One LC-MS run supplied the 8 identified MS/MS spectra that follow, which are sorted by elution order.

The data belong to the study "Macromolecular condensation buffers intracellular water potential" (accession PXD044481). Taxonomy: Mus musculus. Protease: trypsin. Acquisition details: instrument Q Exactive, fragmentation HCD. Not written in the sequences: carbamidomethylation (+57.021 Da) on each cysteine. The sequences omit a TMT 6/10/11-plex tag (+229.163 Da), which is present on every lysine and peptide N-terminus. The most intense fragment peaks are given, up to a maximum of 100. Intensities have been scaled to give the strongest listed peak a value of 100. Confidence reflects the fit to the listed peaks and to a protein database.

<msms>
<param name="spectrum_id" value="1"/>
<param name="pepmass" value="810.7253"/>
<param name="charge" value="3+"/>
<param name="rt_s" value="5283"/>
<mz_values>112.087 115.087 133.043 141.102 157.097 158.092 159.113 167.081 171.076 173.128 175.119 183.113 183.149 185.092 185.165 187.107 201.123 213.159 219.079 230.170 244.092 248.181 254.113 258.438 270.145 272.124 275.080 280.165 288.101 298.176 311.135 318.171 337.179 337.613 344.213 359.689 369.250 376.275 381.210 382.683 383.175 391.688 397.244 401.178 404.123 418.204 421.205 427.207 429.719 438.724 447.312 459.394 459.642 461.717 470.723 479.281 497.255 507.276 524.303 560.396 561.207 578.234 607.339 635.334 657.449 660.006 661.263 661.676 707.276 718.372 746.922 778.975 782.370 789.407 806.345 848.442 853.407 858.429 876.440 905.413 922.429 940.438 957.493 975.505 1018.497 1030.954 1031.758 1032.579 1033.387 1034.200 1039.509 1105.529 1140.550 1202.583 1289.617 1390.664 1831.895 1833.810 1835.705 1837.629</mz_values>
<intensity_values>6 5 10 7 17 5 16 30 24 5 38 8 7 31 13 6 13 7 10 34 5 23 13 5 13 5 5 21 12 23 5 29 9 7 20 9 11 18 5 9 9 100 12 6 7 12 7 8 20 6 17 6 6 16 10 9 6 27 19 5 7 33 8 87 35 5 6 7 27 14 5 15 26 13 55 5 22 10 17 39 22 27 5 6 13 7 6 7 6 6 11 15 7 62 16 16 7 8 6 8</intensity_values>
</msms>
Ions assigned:
immonium R-NH3 112.087
immonium C(cam) 133.043
y1-NH3 158.092
y1 175.119
cleaved tag 230.170
int(GGE) 244.092
int(SPS-H2O) 254.113
int(SPS) 272.124
int(CGG) 275.080
int(PSL-H2O) 280.165
int(PSL) 298.176
b1 344.213
int(PSLV) 397.244
y4-NH3 401.178
int(ECGG) 404.123
y4 418.204
a2 479.281
b2 507.276
y5-NH3 561.207
y5 578.234
a3 607.339
b3 635.334
y6 707.276
b4-CH4SO 718.372
b4 782.370
b5-CH4SO 789.407
y7 806.345
b5 853.407
b6-CH4SO 876.440
y8 905.413
b6-H2O 922.429
b6 940.438
b7-CH4SO 975.505
y9 1018.497
b7 1039.509
y10 1105.529
b8 1140.550
y11 1202.583
y12 1289.617
y13 1390.664
Sequence: NYQM(ox)ASVTSPSLVVECGGER picked at isotope +1
Assignment confidence: very high, 99%
Other possibilities: none close

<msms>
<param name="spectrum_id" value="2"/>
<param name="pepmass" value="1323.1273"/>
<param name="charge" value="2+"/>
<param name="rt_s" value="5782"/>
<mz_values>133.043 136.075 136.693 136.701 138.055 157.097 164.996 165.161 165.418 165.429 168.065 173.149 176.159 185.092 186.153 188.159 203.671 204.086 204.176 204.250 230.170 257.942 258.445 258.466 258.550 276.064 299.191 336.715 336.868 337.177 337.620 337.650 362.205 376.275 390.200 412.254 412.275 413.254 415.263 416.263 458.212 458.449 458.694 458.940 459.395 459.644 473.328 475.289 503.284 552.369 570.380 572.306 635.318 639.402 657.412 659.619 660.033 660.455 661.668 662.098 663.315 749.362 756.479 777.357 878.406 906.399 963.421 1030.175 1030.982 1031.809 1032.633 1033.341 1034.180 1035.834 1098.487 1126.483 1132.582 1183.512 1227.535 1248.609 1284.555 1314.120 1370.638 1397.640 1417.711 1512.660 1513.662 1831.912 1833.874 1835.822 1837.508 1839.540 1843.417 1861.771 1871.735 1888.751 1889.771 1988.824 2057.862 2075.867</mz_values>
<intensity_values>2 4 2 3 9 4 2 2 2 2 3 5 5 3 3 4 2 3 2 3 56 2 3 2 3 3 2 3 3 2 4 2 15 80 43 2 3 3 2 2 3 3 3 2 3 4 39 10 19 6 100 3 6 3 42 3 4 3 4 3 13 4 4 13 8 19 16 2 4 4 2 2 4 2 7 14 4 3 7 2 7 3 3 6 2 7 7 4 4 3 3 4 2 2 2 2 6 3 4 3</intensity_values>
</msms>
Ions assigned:
immonium C(cam) 133.043
immonium Y 136.075
int(SP-CO) 157.097
int(SP) 185.092
cleaved tag 230.170
int(DC) 276.064
a1 362.205
y1 376.275
b1 390.200
y2 473.328
a2 475.289
b2 503.284
y3-H2O 552.369
y3 570.380
a3 635.318
y4-H2O 639.402
y4 657.412
b3 663.315
a4 749.362
y5 756.479
b4 777.357
a5 878.406
b5 906.399
b6 963.421
a7 1098.487
b7 1126.483
y8 1132.582
b8 1227.535
b9 1284.555
precursor-NH3^2 1314.120
b10 1397.640
y11 1417.711
b11 1512.660
b11 iso1 1513.662
b14-NH3 1871.735
b14 1888.751
Sequence: CICNEGYTGIDCSEVSPPK picked at isotope +1
Assignment confidence: very high, 99%
Other possibilities: none close

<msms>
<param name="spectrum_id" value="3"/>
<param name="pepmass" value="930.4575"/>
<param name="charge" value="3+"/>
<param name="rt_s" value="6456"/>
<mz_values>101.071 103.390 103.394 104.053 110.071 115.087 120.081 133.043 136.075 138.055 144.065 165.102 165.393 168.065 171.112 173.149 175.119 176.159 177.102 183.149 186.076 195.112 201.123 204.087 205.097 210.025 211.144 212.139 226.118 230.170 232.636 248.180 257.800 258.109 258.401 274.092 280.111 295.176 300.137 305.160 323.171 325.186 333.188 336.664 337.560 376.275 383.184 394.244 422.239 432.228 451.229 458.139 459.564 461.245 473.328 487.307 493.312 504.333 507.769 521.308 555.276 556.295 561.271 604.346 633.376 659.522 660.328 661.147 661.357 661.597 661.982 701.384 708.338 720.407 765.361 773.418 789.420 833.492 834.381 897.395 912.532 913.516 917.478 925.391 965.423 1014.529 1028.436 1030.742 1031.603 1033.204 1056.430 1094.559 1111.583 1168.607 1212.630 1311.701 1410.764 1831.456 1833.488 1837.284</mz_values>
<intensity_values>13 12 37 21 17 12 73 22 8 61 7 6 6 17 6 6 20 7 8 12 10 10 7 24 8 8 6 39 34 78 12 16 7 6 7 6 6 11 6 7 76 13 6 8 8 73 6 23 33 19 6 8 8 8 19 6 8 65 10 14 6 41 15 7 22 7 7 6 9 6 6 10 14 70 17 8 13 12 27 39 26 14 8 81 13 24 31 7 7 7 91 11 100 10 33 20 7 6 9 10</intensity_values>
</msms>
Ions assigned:
immonium Q 101.071
immonium M 104.053
immonium F 120.081
immonium C(cam) 133.043
y1 175.119
cleaved tag 230.170
int(PPQ) 323.171
int(PQV) 325.186
y3 333.188
int(PPQV) 422.239
b2 432.228
int(PPQQ) 451.229
y4 461.245
y9^2 507.769
int(PPQVV) 521.308
y10^2 556.295
b3 561.271
y6 661.357
b4 708.338
b5 765.361
y7 789.420
a6 897.395
y8 917.478
b6 925.391
y9 1014.529
a7 1028.436
b7 1056.430
y10-NH3 1094.559
y10 1111.583
y11 1212.630
y12 1311.701
y13 1410.764
Sequence: SDEFGCMPPQVVTPPQQSIQASR picked at isotope +1
Assignment confidence: very high, 99%
Other possibilities: none close

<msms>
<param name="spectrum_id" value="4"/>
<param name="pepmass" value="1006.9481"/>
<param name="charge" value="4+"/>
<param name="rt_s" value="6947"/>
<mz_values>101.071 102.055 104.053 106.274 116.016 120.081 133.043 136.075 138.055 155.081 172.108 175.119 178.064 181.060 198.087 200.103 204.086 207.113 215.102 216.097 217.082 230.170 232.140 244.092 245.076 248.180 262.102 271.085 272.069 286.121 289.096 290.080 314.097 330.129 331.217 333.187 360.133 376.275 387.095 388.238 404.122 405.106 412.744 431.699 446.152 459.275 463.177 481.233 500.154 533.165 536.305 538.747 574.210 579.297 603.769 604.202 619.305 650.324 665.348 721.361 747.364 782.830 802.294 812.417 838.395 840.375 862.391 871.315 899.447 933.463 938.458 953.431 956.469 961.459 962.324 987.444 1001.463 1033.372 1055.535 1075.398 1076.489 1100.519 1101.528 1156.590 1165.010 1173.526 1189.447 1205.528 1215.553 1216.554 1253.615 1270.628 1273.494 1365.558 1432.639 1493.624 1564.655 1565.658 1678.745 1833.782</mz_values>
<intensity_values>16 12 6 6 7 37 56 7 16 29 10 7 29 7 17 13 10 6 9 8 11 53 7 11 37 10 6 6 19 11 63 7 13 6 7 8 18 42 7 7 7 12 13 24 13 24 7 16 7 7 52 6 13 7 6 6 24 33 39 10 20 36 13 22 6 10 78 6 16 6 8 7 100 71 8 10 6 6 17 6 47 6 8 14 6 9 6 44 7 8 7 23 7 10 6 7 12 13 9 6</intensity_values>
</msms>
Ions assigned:
immonium Q 101.071
immonium E 102.055
immonium M 104.053
immonium F 120.081
immonium C(cam) 133.043
int(PG) 155.081
int(QA-CO) 172.108
int(NT-H2O) 198.087
int(QA) 200.103
int(DV) 215.102
int(NT) 216.097
int(DE-CO) 217.082
cleaved tag 230.170
int(QD) 244.092
int(DE) 245.076
int(EC-H2O) 272.069
int(PGM) 286.121
int(CQ) 289.096
int(EC) 290.080
int(DVD) 330.129
b1 331.217
int(ACQ) 360.133
y1 376.275
int(DEC-H2O) 387.095
b2 388.238
int(CQD) 404.122
int(DEC) 405.106
int(PGMC) 446.152
b3 459.275
int(DECQ) 533.165
y2 536.305
int(PGMCQ) 574.210
b4 619.305
y3 665.348
b5 747.364
y4 812.417
b6 862.391
y5 899.447
a7 933.463
y6-H2O 938.458
y6 956.469
b7 961.459
y7 1055.535
b8 1076.489
y8 1156.590
b9 1205.528
y9 1270.628
b10 1365.558
b11 1493.624
b12 1564.655
b12 iso1 1565.658
Sequence: TGACQDVDECQAIPGMCQGGNCINTVGSFECK picked at isotope +3
Assignment confidence: high, 90%
Other possibilities: TGACQDVDECQAIPGMCQGGN(deam)CINTVGSFECK picked at isotope +2 - very low, 5%
Either deamidation, or the instrument picked a heavier isotope.

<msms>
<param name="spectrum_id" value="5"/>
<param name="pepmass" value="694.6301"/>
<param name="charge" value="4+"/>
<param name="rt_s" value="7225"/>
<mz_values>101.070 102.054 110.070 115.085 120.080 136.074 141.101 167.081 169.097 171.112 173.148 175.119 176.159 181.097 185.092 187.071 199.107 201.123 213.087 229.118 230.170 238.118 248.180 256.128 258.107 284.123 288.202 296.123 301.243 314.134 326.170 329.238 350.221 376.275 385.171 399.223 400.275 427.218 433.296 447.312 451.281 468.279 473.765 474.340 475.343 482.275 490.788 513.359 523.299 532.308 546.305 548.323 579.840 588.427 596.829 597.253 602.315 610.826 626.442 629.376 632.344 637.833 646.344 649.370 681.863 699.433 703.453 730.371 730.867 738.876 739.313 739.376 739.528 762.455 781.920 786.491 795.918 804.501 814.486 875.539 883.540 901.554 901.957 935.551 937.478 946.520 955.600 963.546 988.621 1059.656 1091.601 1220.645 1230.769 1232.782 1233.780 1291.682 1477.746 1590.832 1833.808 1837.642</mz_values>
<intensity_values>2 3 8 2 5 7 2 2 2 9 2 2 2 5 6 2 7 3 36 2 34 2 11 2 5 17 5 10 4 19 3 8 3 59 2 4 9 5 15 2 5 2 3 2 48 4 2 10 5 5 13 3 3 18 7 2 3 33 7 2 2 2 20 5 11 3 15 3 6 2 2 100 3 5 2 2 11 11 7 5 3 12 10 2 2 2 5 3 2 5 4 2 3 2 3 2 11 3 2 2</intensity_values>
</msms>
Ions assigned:
immonium Q 101.070
immonium E 102.054
immonium Y 136.074
int(AP-CO) 141.101
int(AP) 169.097
int(PT-CO) 171.112
int(PT-H2O) 181.097
int(PD-CO) 185.092
int(AD) 187.071
int(PT) 199.107
int(DL-CO) 201.123
int(PD) 213.087
int(DL) 229.118
cleaved tag 230.170
int(QE) 258.107
int(PDA) 284.123
int(PTD-H2O) 296.123
int(PTD) 314.134
int(DLP) 326.170
b4^2 350.221
y1 376.275
int(DAPT) 385.171
int(PTDL) 427.218
y6^2 451.281
b6-NH3^2 473.765
y2 475.343
b6^2 482.275
b7^2 546.305
y3 588.427
int(PDAPTD) 597.253
b8-NH3^2 602.315
b8^2 610.826
b9-NH3^2 637.833
b9^2 646.344
b10^2 681.863
b4 699.433
y4 703.453
b11-H2O^2 730.371
b11-NH3^2 730.867
b11^2 739.376
y5-H2O 786.491
b12^2 795.918
y5 804.501
y6-H2O 883.540
y6 901.554
b14^2 901.957
a6 935.551
b15^2 937.478
b6-NH3 946.520
b6 963.546
b7 1091.601
b8 1220.645
b9 1291.682
b11 1477.746
b12 1590.832
Sequence: RAIETYQEAADLPDAPTDLVK picked at isotope +1
Assignment confidence: very high, 99%
Other possibilities: none close

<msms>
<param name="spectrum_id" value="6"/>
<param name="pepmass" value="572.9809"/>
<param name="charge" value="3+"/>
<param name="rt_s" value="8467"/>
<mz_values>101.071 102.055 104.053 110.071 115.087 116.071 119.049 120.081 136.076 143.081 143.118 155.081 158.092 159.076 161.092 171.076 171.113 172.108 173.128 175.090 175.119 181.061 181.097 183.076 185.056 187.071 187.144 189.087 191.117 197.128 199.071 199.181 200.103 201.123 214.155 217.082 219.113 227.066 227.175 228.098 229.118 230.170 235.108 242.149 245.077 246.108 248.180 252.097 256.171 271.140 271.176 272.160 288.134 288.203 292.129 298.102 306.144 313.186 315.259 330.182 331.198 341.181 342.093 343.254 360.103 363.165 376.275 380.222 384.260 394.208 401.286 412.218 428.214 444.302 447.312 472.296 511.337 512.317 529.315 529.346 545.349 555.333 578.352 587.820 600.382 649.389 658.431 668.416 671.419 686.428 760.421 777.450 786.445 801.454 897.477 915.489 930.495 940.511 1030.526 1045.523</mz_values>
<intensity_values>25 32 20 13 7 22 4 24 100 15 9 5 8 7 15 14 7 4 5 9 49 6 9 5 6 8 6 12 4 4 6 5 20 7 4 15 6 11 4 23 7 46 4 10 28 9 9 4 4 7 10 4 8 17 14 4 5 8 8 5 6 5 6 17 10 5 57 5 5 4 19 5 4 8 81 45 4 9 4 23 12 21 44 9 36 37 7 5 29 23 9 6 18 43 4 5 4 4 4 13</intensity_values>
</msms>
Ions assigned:
immonium Q 101.071
immonium E 102.055
y1-NH3 158.092
y1 175.119
cleaved tag 230.170
int(AAQ) 271.140
y2-NH3 271.176
y2 288.203
int(AQL) 313.186
a1 315.259
int(DED-H2O) 342.093
b1 343.254
int(DED) 360.103
y3-NH3 384.260
y3 401.286
a2 444.302
b2 472.296
y4-H2O 511.337
y4-NH3 512.317
y4 529.346
a3 545.349
b3-H2O 555.333
y5 600.382
a4 658.431
b4-H2O 668.416
y6 671.419
b4 686.428
y7 786.445
b5 801.454
y8-H2O 897.477
y8 915.489
b6 930.495
b7 1045.523
Sequence: LETLDEDAAQLLR picked at isotope +1
Assignment confidence: high, 90%
Other possibilities: none close

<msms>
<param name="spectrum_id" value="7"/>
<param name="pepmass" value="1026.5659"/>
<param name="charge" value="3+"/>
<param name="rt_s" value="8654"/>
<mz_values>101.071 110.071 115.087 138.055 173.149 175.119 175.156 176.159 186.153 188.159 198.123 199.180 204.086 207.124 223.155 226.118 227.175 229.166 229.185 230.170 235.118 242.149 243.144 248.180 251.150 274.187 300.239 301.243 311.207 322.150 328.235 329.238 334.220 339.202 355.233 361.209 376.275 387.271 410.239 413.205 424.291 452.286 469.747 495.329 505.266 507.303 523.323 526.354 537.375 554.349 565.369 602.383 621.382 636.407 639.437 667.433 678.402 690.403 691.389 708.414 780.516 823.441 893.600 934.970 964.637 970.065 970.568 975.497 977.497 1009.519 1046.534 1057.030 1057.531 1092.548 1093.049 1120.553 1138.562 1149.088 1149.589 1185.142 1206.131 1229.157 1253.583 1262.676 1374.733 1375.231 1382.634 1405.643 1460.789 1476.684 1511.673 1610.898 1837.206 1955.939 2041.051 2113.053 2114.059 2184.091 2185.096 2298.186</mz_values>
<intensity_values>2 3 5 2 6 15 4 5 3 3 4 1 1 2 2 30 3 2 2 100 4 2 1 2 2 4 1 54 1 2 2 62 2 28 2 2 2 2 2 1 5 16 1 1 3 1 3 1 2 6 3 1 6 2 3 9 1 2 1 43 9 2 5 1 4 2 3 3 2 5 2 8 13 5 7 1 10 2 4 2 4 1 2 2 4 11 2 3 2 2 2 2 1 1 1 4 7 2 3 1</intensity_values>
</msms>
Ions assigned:
immonium Q 101.071
immonium H 110.071
y1 175.119
int(PQ-CO) 198.123
int(LL-CO) 199.180
int(PH-CO) 207.124
int(HI-CO) 223.155
int(PQ) 226.118
int(LL) 227.175
cleaved tag 230.170
int(PH) 235.118
int(QL) 242.149
int(HI) 251.150
y2 274.187
a1 301.243
int(SPH) 322.150
b1 329.238
int(PQL) 339.202
int(QLL) 355.233
y3 387.271
int(PQLL) 452.286
y8^2 505.266
y4-NH3 507.303
a3 526.354
b3 554.349
int(PQLLI) 565.369
int(PFK) 602.383
y5 621.382
int(PQLLIA) 636.407
a4 639.437
b4 667.433
y6-H2O 690.403
y6-NH3 691.389
y6 708.414
b5 780.516
y7 823.441
b6 893.600
y13^2 934.970
b7 964.637
b13^2 970.065
b13^2 iso1 970.568
int(PFKEED) 975.497
y8 1009.519
y15^2 1057.030
y15^2 iso1 1057.531
y16^2 1092.548
y16^2 iso1 1093.049
y9-H2O 1120.553
y9 1138.562
y17^2 1149.088
y17^2 iso1 1149.589
b16^2 1185.142
y10 1253.583
y21^2 1374.733
y21^2 iso1 1375.231
y11 1382.634
y12 1511.673
y15 2113.053
y15 iso1 2114.059
y16 2184.091
y16 iso1 2185.096
Sequence: VPQLLIAPFKEEDEWDSPHIVR picked at isotope +1
Assignment confidence: very high, 99%
Other possibilities: none close

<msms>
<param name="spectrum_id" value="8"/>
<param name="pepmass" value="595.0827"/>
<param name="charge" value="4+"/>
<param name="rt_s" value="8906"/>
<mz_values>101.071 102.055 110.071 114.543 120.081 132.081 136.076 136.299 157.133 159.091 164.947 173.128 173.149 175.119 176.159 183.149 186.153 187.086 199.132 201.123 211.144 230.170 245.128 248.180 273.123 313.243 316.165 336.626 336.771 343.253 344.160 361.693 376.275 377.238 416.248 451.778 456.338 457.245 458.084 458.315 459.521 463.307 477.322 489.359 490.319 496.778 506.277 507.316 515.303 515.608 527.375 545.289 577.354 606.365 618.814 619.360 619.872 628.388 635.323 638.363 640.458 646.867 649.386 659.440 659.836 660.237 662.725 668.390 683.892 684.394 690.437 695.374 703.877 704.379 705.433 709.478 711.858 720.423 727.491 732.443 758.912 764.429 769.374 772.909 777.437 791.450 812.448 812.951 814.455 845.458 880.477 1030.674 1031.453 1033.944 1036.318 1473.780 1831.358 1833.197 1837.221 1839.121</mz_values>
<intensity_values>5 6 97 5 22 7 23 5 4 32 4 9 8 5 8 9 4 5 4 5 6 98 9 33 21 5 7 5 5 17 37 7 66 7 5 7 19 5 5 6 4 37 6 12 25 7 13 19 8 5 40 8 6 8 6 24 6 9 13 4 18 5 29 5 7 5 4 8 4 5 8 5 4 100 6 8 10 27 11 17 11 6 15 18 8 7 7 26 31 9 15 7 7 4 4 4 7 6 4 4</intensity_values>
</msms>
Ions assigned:
immonium H 110.071
immonium W 159.091
cleaved tag 230.170
b1 343.253
y1 376.275
b2 456.338
y2 463.307
b3 527.375
y8^2 618.814
b4 640.458
y3 649.386
y9-NH3^2 659.836
b5-H2O 709.478
y10^2 711.858
y4 720.423
b5 727.491
y11^2 769.374
b12^2 772.909
Sequence: LIALSIDSVEDHLAWSK with a sodium ion in place of a proton (+21.982 Da) (unlocalised)
Assignment confidence: high, 90%
Other possibilities: none close